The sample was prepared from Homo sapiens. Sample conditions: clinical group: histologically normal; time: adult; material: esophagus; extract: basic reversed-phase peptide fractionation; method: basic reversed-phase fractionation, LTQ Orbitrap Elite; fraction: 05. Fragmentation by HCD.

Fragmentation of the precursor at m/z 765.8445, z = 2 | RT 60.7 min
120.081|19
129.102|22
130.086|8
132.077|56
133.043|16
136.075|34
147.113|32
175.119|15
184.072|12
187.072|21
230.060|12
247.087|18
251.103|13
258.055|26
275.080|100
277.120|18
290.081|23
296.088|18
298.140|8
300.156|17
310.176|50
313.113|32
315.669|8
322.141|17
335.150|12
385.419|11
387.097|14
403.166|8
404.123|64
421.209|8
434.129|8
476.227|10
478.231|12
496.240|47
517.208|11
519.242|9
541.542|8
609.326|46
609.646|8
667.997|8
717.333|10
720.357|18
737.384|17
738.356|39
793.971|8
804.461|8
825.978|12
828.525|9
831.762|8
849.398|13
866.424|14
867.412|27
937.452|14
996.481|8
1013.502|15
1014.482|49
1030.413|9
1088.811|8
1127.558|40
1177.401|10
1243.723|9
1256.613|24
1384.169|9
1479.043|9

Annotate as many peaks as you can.
275.08 → b2
404.12 → b3
310.18 → y2
1014.48 → y8
496.24 → y4
609.33 → y5
1127.56 → y9
738.36 → y6
136.08 → Y immonium
147.11 → y1
867.41 → y7
258.06 → b2-NH3
1256.61 → y10
290.08 → int(C(+57.02)E)
129.10 → y1-H2O
187.07 → int(GE)
120.08 → F immonium
247.09 → a2
720.36 → y6-H2O
277.12 → int(FE)
300.16 → int(Q(+0.98)LG)
133.04 → C(cam) immonium
387.10 → b3-NH3
849.40 → y7-H2O
478.23 → y4-H2O
517.21 → b4
519.24 → int(ELFE)
403.17 → int(C(+57.02)EL)
421.21 → y3-H2O
130.09 → y1-NH3
996.48 → y8-H2O

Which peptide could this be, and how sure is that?
NC(+57.02)ELFEQ(+0.98)LGEYK - secure, 99%

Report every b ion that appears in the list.
b2, b3 and b4.

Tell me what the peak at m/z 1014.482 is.
m/z 1014.482 is labelled y8, which refers to the last 8 residues (FEQLGEYK), charge 1+.